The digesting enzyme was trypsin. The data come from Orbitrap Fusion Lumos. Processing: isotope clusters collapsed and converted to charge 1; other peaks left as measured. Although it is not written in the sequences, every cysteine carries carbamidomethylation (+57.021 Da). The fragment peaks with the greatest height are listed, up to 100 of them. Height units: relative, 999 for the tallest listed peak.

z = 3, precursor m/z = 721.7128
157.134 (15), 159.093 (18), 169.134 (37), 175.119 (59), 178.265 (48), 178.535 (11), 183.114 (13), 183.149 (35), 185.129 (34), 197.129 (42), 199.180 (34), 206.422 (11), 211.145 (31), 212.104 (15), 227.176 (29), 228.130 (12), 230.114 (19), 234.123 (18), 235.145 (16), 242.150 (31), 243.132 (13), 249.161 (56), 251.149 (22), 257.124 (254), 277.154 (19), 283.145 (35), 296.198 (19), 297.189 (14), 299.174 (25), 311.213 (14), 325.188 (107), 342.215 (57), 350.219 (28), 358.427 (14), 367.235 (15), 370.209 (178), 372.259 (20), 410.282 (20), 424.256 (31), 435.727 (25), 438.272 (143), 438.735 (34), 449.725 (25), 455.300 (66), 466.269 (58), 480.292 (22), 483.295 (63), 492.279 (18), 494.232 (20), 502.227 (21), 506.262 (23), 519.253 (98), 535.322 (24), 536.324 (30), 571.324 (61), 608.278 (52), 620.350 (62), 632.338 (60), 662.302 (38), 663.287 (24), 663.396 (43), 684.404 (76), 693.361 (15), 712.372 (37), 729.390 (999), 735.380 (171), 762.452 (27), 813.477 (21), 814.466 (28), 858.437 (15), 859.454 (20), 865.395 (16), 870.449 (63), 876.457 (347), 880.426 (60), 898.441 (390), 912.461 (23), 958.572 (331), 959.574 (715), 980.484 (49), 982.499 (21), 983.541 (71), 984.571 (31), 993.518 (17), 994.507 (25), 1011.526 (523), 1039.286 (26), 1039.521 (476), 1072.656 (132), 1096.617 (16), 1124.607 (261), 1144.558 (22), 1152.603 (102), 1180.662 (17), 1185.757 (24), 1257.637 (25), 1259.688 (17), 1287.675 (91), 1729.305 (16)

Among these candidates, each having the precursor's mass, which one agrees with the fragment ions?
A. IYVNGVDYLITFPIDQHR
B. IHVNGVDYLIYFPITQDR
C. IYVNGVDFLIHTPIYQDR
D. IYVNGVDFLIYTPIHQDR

IHVNGVDYLIYFPITQDR, listed as B. Ion matches (b and y): 4 for A, 18 for B, 3 for C and 2 for D.

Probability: 99%
Peaks accounted for: 175.119 y1, 183.149 int PI-CO, 199.180 int LI-CO, 211.145 int PI, 212.104 int TQ-H2O, 227.176 int LI, 230.114 int TQ, 249.161 int YL-CO, 251.149 b2, 277.154 int YL, 350.219 b3, 370.209 int VNGV, 438.735 y7(2+), 449.725 b8(2+), 502.227 y4-NH3, 506.262 b9(2+), 519.253 y4, 620.350 b6, 632.338 y5, 729.390 y6, 735.380 b7, 870.449 a8, 876.457 y7, 880.426 b8-H2O, 898.441 b8, 993.518 b9-H2O, 994.507 b9-NH3, 1011.526 b9, 1039.521 y8, 1096.617 a10, 1124.607 b10, 1152.603 y9, 1287.675 b11